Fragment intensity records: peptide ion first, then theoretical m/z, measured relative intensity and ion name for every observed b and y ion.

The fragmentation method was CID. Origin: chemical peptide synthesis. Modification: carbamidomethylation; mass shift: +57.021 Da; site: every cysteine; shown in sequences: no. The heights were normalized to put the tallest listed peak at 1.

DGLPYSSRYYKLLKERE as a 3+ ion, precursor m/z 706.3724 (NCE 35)
217.106;0.01[y3^2+] 281.153;0.01[y4^2+] 286.140;0.02[b3] 304.162;0.02[y2]
337.695;0.01[y5^2+] 383.193;0.01[b4] 394.237;0.03[y6^2+] 433.204;0.03[y3]
458.285;0.01[y7^2+] 520.246;0.01[b9^2+] 546.256;0.01[b5] 561.299;0.08[y4]
621.348;0.01[y9^2+] 633.288;0.05[b6] 674.383;0.16[y5] 699.399;0.01[y10^2+]
720.320;0.01[b7] 722.367;0.03[b12^2+] 742.915;0.03[y11^2+] 778.909;0.02[b13^2+]
786.431;0.08[y12^2+] 787.467;0.09[y6] 842.956;0.04[b14^2+] 867.962;0.04[y13^2+]
876.421;0.06[b8] 907.478;0.07[b15^2+] 915.562;0.02[y7] 916.489;1.00[y14^2+]
973.031;0.01[y15^2+] 985.528;0.01[b16^2+] 1001.541;0.01[y16^2+] 1039.484;0.01[b9]
1078.625;0.01[y8] 1202.548;0.02[b10] 1241.689;0.01[y9] 1330.643;0.01[b11]
1556.811;0.01[b13]

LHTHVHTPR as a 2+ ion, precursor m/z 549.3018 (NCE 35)
175.119;0.25[y1] 245.132;0.02[b4^2+] 251.150;0.53[b2] 272.172;0.34[y2]
305.177;0.06[y5^2+] 352.198;0.17[b3] 363.196;0.05[b6^2+] 373.219;0.35[y3]
373.706;0.35[y6^2+] 413.720;0.16[b7^2+] 424.230;0.39[y7^2+] 462.246;0.13[b8^2+]
489.257;0.21[b4] 492.760;0.58[y8^2+] 510.278;0.59[y4] 588.325;0.29[b5]
609.347;0.25[y5] 725.384;0.21[b6] 746.406;0.86[y6] 826.432;0.13[b7]
847.453;1.00[y7] 923.485;0.13[b8] 984.512;0.07[y8]

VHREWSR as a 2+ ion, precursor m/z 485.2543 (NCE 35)
175.119;0.49[y1] 237.135;0.57[b2] 262.151;0.16[y2] 289.140;0.02[y4^2+]
354.682;0.06[b5^2+] 367.191;0.41[y5^2+] 393.236;0.23[b3] 398.198;0.18[b6^2+]
435.720;0.50[y6^2+] 448.230;1.00[y3] 522.278;0.70[b4] 577.273;0.81[y4]
708.358;0.28[b5] 733.374;0.14[y5] 795.390;0.42[b6] 870.433;0.01[y6]

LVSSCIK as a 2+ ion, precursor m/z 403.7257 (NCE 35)
147.113;0.01[y1] 213.160;0.30[b2] 254.133;0.01[y4^2+] 260.197;0.01[y2]
297.649;0.01[y5^2+] 300.192;0.02[b3] 347.184;0.01[y6^2+] 387.224;0.01[b4]
420.228;0.01[y3] 507.260;0.02[y4] 547.254;0.01[b5] 594.292;1.00[y5]
660.339;0.01[b6] 693.360;0.02[y6]

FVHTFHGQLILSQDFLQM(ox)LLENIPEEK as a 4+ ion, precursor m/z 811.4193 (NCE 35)
243.129;0.01[b4^2+] 251.629;0.01[y4^2+] 276.138;0.02[b7^3+] 276.155;0.02[y2]
308.171;0.01[y5^2+] 365.193;0.01[y6^2+] 384.203;0.01[b3] 385.193;0.01[b6^2+]
394.214;0.01[b10^3+] 405.198;0.01[y3] 429.714;0.02[y7^2+] 431.908;0.01[b11^3+]
460.919;0.01[b12^3+] 485.251;0.01[b4] 486.256;0.02[y8^2+] 502.251;0.56[y4]
534.275;0.03[b9^2+] 590.817;0.04[b10^2+] 590.970;0.04[b15^3+] 615.335;0.07[y5]
616.316;0.03[y10^2+] 628.665;0.03[b16^3+] 632.319;0.02[b5] 647.359;0.08[b11^2+]
671.351;0.04[b17^3+] 680.345;0.08[y11^2+] 690.875;0.05[b12^2+] 720.363;0.18[b18^3+]
729.378;0.12[y6] 736.887;0.04[y12^2+] 754.904;0.08[b13^2+] 758.058;0.07[b19^3+]
769.378;0.03[b6] 795.752;0.08[b20^3+] 826.399;0.02[b7] 838.767;0.05[b21^3+]
858.420;0.10[y7] 867.935;0.04[y14^2+] 871.119;0.04[y22^3+] 876.781;0.21[b22^3+]
885.952;0.09[b15^2+] 914.476;1.00[b23^3+] 920.142;0.04[y23^3+] 942.494;0.09[b16^2+]
953.825;0.03[y24^3+] 954.458;0.02[b8] 971.504;0.07[y8] 975.480;0.04[y16^2+]
989.841;0.02[b25^3+] 999.511;0.03[y25^3+] 1006.523;0.06[b17^2+] 1032.022;0.03[y17^2+]
1032.534;0.03[y26^3+] 1067.542;0.03[b9] 1080.041;0.04[b18^2+] 1084.589;0.02[y9]
1088.564;0.02[y18^2+] 1136.583;0.06[b19^2+] 1180.626;0.02[b10] 1193.125;0.07[b20^2+]
1231.624;0.02[y10] 1237.646;0.01[y21^2+] 1293.710;0.01[b11] 1306.175;0.01[y22^2+]
1314.668;0.11[b22^2+] 1359.682;0.01[y11] 1371.210;0.02[b23^2+] 1379.710;0.01[y23^2+]
1380.742;0.01[b12] 1419.736;0.01[b24^2+] 1484.257;0.01[b25^2+] 1508.801;0.01[b13]
1548.779;0.01[b26^2+] 1619.835;0.01[y13]

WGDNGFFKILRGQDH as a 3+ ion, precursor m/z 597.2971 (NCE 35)
200.085;0.01[y3^2+] 244.108;0.04[b2] 271.104;0.03[y2] 306.646;0.02[y5^2+]
359.135;0.05[b3] 363.188;0.05[y6^2+] 399.162;0.03[y3] 419.730;0.14[y7^2+]
456.184;0.11[y4] 473.178;0.04[b4] 476.719;0.03[b8^2+] 483.778;0.16[y8^2+]
530.199;0.09[b5] 533.261;0.14[b9^2+] 557.312;0.10[y9^2+] 612.285;0.06[y5]
630.846;0.08[y10^2+] 659.357;0.17[y11^2+] 677.268;0.05[b6] 696.365;0.08[b12^2+]
716.378;0.47[y12^2+] 725.369;0.20[y6] 760.394;0.08[b13^2+] 773.892;0.26[y13^2+]
802.402;1.00[y14^2+] 817.907;0.31[b14^2+] 824.336;0.07[b7] 838.453;0.07[y7]
952.431;0.01[b8] 966.548;0.03[y8] 1065.515;0.02[b9] 1113.616;0.01[y9]
1178.599;0.01[b10] 1260.685;0.01[y10] 1334.700;0.01[b11] 1391.722;0.01[b12]
1431.749;0.01[y12]

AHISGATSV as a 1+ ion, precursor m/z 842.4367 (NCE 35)
306.166;0.02[y3] 322.187;0.34[b3] 377.203;0.01[y4] 409.219;0.17[b4]
434.225;0.02[y5] 466.241;0.13[b5] 521.257;0.11[y6] 537.278;1.00[b6]
634.341;0.33[y7] 638.326;0.93[b7] 725.358;0.74[b8] 771.400;0.08[y8]

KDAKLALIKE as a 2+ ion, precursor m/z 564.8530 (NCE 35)
244.129;0.08[b2] 276.155;0.23[y2] 287.184;0.01[y5^2+] 314.195;0.01[b6^2+]
315.166;0.03[b3] 389.239;0.12[y3] 407.773;0.02[y7^2+] 427.279;0.04[b8^2+]
443.261;0.13[b4] 443.292;0.13[y8^2+] 491.326;0.87[b9^2+] 500.806;0.26[y9^2+]
502.324;0.08[y4] 556.345;0.68[b5] 573.361;0.05[y5] 627.382;0.09[b6]
686.445;0.11[y6] 740.466;0.20[b7] 814.540;0.05[y7] 853.551;1.00[b8]
885.577;0.33[y8] 981.646;0.05[b9] 1000.604;0.33[y9]

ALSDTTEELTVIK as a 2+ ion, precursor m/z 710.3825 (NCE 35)
260.197;0.13[y2] 272.160;0.05[b3] 359.265;0.16[y3] 387.187;0.08[b4]
416.245;0.01[y7^2+] 460.313;0.58[y4] 488.235;0.15[b5] 517.292;0.04[y9^2+]
573.397;0.17[y5] 574.806;0.04[y10^2+] 589.283;0.10[b6] 618.322;0.40[y11^2+]
674.864;0.07[y12^2+] 702.440;0.26[y6] 718.325;0.05[b7] 831.482;0.42[y7]
847.368;0.12[b8] 932.530;0.53[y8] 960.452;0.38[b9] 1033.578;0.31[y9]
1061.500;0.15[b10] 1148.604;0.25[y10] 1160.568;0.10[b11] 1235.637;1.00[y11]
1273.652;0.26[b12] 1348.721;0.01[y12]

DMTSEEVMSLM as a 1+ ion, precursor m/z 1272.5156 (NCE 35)
435.154;0.01[b4] 481.215;0.01[y4] 564.197;0.01[b5] 580.283;0.02[y5]
693.240;0.04[b6] 709.326;0.02[y6] 792.308;0.21[b7] 838.369;0.06[y7]
923.349;0.32[b8] 925.401;0.01[y8] 1010.381;0.34[b9] 1026.448;0.01[y9]
1123.465;1.00[b10] 1157.489;0.01[y10]

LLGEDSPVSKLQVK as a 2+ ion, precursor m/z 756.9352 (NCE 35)
227.175;0.05[b2] 246.181;0.06[y2] 284.197;0.06[b3] 374.240;0.06[y3]
401.263;0.02[y7^2+] 413.239;0.06[b4] 449.790;0.05[y8^2+] 487.324;0.17[y4]
493.306;0.16[y9^2+] 513.777;0.04[b10^2+] 528.266;0.16[b5] 550.819;0.07[y10^2+]
570.319;0.08[b11^2+] 615.298;0.24[b6] 615.340;0.24[y11^2+] 615.419;0.24[y5]
634.348;0.18[b12^2+] 643.851;1.00[y12^2+] 683.882;0.09[b13^2+] 700.393;0.37[y13^2+]
702.451;0.26[y6] 712.351;0.12[b7] 801.519;0.04[y7] 811.420;0.08[b8]
898.452;0.76[b9] 898.572;0.76[y8] 985.604;0.55[y9] 1026.547;0.10[b10]
1100.631;0.31[y10] 1139.631;0.12[b11] 1229.674;0.04[y11] 1267.689;0.19[b12]
1286.695;0.30[y12] 1366.758;0.17[b13] 1399.779;0.01[y13]